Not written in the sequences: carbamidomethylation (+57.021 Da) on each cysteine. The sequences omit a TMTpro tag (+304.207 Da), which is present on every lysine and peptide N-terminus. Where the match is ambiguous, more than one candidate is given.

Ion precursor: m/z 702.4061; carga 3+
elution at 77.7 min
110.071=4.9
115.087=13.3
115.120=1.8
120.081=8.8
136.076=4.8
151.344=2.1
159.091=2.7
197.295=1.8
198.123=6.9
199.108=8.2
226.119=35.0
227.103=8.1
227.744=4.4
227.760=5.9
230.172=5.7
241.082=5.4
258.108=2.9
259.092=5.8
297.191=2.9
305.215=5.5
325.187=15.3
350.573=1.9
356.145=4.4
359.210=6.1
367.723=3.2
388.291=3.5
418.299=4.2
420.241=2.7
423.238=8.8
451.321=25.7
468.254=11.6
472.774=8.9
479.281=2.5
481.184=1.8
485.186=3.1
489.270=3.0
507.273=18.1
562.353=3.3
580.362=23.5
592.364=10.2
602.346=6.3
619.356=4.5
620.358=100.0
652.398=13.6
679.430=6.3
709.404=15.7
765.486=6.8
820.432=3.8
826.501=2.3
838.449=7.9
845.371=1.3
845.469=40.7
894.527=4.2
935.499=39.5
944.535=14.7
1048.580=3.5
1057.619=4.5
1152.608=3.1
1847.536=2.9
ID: DSIPQVLLPEEEK [0.99]
Modified residues: only the fixed ones | Chemical formula: C82[13C]14H159N17[15N]4O30 | Precursor error: +2.5 ppm | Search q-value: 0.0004 | Protein match: Rho guanine nucleotide exchange factor 6 (ARHGEF6, Q15052) | Location: 683-695 | Species: Homo sapiens | Stretches of unproven order: P4-Q5
Peak identities:
110.071=4.9 = ?
115.087=13.3 = ?
115.120=1.8 = ?
120.081=8.8 = ?
136.076=4.8 = ?
151.344=2.1 = ?
159.091=2.7 = ?
197.295=1.8 = ?
198.123=6.9 = PQ-CO internal
199.108=8.2 = PE-CO internal
226.119=35.0 = PQ internal
227.103=8.1 = PE internal
227.744=4.4 = ?
227.760=5.9 = ?
230.172=5.7 = ?
241.082=5.4 = EE-H2O internal
258.108=2.9 = ?
259.092=5.8 = EE internal
297.191=2.9 = ?
305.215=5.5 = intact tag
325.187=15.3 = PQV internal
350.573=1.9 = ?
356.145=4.4 = PEE internal
359.210=6.1 = ?
367.723=3.2 = ?
388.291=3.5 = ?
418.299=4.2 = ?
420.241=2.7 = b1
423.238=8.8 = ?
451.321=25.7 = y1
468.254=11.6 = y5^2
472.774=8.9 = ?
479.281=2.5 = a2
481.184=1.8 = ?
485.186=3.1 = PEEE internal
489.270=3.0 = ?
507.273=18.1 = b2
562.353=3.3 = y2-H2O
580.362=23.5 = y2
592.364=10.2 = a3
602.346=6.3 = b3-H2O
619.356=4.5 = ?
620.358=100.0 = b3
652.398=13.6 = ?
679.430=6.3 = ?
709.404=15.7 = y3
765.486=6.8 = ?
820.432=3.8 = y4-H2O
826.501=2.3 = ?
838.449=7.9 = y4
845.371=1.3 = ?
845.469=40.7 = b5
894.527=4.2 = ?
935.499=39.5 = y5
944.535=14.7 = b6
1048.580=3.5 = y6
1057.619=4.5 = b7
1152.608=3.1 = ?
1847.536=2.9 = ?

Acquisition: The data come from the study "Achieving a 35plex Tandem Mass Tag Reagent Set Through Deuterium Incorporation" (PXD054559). Species of origin: Homo sapiens. Conditions of this sample: material: cells. The peptides come from proteins digested with trypsin. Spectra were acquired by HCD fragmentation.